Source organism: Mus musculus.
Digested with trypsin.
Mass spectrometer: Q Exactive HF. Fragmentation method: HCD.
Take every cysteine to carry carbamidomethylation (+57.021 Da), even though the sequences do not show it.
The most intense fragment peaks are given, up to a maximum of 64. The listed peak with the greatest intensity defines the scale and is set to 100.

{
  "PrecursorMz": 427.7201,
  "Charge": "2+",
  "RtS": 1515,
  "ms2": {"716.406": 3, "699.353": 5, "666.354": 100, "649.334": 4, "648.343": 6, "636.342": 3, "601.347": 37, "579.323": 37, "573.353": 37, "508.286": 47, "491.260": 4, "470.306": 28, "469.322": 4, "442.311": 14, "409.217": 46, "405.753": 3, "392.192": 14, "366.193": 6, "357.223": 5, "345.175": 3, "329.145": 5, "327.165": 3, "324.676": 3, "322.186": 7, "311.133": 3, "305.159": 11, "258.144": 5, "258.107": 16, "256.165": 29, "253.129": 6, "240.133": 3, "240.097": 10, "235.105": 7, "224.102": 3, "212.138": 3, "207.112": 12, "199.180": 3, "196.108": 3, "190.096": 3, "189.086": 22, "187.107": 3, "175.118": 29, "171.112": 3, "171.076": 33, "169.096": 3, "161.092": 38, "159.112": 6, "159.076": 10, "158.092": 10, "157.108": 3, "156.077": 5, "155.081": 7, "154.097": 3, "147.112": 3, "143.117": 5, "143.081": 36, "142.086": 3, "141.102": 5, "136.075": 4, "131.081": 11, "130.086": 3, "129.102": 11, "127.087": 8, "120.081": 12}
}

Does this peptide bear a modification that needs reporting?
No modifications to list.

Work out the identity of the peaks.
120.081 -> F immonium, 131.081 -> SA-CO internal, 143.117 -> AV-CO internal, 157.108 -> y1-H2O, 158.092 -> y1-NH3, 159.076 -> SA internal, 159.112 -> VS-CO internal, 161.092 -> a2, 169.096 -> VS-H2O internal, 171.076 -> b2-H2O, 171.112 -> AV internal, 175.118 -> y1, 187.107 -> VS internal, 189.086 -> b2, 207.112 -> SF-CO internal, 235.105 -> SF internal, 240.133 -> SAV-H2O internal, 258.107 -> b3-H2O, 258.144 -> SAV internal, 305.159 -> y2-NH3, 322.186 -> y2, 324.676 -> y6-H2O++, 329.145 -> b4-H2O, 345.175 -> SAVS internal, 392.192 -> y3-NH3, 409.217 -> y3, 491.260 -> y4-NH3, 508.286 -> y4, 579.323 -> y5, 648.343 -> y6-H2O, 649.334 -> y6-NH3, 666.354 -> y6

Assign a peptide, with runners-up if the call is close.
1. STSAVSFR, probability 0.99